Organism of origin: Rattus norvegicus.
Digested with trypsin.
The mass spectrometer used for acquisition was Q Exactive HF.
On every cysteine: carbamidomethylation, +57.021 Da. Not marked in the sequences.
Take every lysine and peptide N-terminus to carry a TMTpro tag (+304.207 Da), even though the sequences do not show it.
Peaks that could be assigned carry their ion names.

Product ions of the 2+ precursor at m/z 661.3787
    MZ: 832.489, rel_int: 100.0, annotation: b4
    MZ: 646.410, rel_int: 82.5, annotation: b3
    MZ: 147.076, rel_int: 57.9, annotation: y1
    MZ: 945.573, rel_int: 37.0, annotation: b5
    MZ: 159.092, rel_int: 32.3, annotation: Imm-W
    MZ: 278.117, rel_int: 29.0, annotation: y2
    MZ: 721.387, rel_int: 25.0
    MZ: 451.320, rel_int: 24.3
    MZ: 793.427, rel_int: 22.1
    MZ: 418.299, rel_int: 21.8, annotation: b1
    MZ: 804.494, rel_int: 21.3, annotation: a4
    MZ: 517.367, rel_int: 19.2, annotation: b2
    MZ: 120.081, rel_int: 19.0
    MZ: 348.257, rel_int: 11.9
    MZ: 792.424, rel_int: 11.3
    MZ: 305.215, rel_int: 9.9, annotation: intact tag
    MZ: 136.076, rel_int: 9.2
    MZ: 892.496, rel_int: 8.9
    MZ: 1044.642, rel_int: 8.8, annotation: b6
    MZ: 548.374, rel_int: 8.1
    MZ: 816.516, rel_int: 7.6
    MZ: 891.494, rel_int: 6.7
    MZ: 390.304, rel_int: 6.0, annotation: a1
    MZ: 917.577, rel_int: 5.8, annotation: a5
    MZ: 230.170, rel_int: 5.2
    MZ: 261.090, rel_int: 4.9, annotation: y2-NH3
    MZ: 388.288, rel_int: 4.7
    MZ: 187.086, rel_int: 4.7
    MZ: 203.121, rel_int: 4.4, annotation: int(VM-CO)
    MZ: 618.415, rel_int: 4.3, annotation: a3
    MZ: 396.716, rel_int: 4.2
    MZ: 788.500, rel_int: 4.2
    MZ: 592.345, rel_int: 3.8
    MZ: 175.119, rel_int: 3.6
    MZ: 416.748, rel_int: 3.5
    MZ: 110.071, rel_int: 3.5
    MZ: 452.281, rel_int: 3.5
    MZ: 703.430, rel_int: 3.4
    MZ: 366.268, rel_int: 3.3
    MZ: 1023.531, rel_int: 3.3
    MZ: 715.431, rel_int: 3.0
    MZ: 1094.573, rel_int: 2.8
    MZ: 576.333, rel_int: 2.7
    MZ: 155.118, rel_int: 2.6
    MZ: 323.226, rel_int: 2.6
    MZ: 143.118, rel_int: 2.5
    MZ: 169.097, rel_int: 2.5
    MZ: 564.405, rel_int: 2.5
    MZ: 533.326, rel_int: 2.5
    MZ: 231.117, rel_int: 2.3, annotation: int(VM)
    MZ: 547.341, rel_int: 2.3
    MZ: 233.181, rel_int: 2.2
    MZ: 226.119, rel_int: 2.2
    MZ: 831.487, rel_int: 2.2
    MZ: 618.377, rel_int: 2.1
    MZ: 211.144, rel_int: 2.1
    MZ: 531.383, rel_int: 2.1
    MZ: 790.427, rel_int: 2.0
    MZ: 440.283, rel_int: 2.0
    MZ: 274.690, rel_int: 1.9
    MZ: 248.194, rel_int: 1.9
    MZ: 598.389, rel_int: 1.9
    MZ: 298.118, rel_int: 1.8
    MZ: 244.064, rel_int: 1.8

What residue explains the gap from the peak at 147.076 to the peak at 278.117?
The observed gap, 131.041, agrees with the residue mass of methionine (M), 131.040.

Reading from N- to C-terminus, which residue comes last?
Residue: glutamine (Q).

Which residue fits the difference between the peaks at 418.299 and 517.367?
The match is valine (V): gap 99.068, residue mass 99.068.

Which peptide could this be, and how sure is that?
LVEWIVMQ
Probability correct: 99%
Also possible: none found

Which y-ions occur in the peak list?
y1 and y2.